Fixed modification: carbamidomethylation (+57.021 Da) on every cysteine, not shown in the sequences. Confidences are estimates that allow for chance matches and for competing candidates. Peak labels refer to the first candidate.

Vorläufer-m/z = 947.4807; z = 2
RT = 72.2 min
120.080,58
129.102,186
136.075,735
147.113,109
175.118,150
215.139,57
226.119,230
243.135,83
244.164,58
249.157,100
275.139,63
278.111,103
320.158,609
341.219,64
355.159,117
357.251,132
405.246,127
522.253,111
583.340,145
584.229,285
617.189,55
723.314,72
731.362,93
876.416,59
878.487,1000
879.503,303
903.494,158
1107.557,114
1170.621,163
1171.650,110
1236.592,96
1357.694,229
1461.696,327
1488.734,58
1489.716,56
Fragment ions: 147.11 [y1]; 357.25 [y3]; 583.34 [y5]; 878.49 [y8]; 1107.56 [y11]; 1236.59 [y12]; 1461.70 [y14]; 731.36 [y14^2]; 320.16 [b3]; 129.10 [a2]; 226.12 [int(PQ)]; 355.16 [int(PQE)]; 522.25 [int(PPTPE)]; 584.23 [int(PQEGGD)]; 136.08 [Imm-Y]
Top candidate: VGYIPQEGGDPPTPEPLK
Confidence: 90%
Formula: C86H132N20O28
Theoretical neutral mass: 1892.9520 Da
Mass error: -2.7 ppm
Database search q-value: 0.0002

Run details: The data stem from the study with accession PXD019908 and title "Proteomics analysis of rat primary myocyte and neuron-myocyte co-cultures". Origin (species): Rattus norvegicus. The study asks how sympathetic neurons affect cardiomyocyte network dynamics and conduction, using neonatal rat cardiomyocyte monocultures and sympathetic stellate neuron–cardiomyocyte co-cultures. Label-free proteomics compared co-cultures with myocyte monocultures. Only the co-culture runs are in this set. Protease used: trypsin. For these measurements the instrument was Q Exactive.